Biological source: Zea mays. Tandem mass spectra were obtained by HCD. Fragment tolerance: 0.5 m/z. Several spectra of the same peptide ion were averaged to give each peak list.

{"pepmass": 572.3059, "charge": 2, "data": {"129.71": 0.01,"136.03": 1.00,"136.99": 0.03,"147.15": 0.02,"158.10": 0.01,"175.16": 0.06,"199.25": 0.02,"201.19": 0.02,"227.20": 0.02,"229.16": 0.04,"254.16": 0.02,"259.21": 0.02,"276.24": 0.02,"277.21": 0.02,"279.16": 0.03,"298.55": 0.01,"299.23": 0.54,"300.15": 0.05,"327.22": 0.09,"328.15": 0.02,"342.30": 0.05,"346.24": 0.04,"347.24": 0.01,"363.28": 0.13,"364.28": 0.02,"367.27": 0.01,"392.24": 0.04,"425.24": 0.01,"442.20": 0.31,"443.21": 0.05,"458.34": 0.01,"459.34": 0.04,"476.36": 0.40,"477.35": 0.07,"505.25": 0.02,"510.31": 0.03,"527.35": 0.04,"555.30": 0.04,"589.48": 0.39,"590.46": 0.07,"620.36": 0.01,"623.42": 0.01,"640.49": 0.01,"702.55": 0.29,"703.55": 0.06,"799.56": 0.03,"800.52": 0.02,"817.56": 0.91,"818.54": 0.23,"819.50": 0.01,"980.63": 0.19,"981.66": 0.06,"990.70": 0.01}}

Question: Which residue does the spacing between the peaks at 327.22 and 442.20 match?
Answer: That is a gap of 114.98, so it matches aspartate (D) (residue mass 115.03).

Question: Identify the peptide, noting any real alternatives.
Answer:
  YYDLIISTR (0.99)

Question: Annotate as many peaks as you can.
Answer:
y1+	175.16
y2-NH3+	259.21
y2+	276.24
a2+	299.23
b2+	327.22
y3-NH3+	346.24
y3+	363.28
y3+ iso1	364.28
b3+	442.20
b3+ iso1	443.21
y4-NH3+	459.34
y4+	476.36
y4+ iso1	477.35
a4+	527.35
b4+	555.30
y5+	589.48
y5+ iso1	590.46
y6+	702.55
y6+ iso1	703.55
y7-H2O+	799.56
y7+	817.56
y7+ iso1	818.54
y8+	980.63
y8+ iso1	981.66

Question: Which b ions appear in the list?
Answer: b2, b3 and b4.

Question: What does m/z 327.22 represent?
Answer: That's b2+ at m/z 327.22, in other words the first 2 residues (YY), charge 1+.

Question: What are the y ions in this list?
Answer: y1, y2, y3, y4, y5, y6, y7 and y8.